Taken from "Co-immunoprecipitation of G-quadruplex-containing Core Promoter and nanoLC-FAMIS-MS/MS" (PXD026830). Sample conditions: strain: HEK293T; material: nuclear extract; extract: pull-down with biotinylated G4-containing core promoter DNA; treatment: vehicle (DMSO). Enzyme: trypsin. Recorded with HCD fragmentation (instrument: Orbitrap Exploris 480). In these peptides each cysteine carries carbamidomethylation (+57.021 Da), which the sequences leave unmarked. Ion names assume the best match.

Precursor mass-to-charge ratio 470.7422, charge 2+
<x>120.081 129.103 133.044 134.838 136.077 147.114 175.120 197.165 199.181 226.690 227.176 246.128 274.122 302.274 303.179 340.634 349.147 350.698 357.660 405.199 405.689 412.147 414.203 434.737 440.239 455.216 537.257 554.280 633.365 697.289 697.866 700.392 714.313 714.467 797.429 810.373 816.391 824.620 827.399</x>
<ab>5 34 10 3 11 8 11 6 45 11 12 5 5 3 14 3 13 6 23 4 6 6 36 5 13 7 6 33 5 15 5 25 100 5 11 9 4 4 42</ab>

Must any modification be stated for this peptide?
Negative.

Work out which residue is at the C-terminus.
Arginine, symbol R.

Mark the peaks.
175.120: y1 +R | 303.179: y2 +Q | 440.239: y3 +H | 554.280: y4 +N | 714.313: y5 +C | 357.660: y5^2 | 827.399: y6 +L | 414.203: y6^2 | 227.176: b2 +IL | 537.257: y4-17 | 697.289: y5-17 | 349.147: y5-17^2 | 810.373: y6-17 | 405.689: y6-17^2 | 199.181: a2 | 246.128: int. LC-28 | 274.122: int. LC | 133.044: imm C(cam)

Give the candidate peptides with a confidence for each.
ILCNHQR
Confidence: confident, 99%
Alternatives: none

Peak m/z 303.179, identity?
m/z 303.179 is assigned as y2, that is, the last 2 residues (QR), charge 1+.

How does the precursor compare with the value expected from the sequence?
Error -1.1 ppm vs. calculated m/z 470.7427.

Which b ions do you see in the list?
b2.

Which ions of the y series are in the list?
y1, y2, y3, y4, y5 and y6.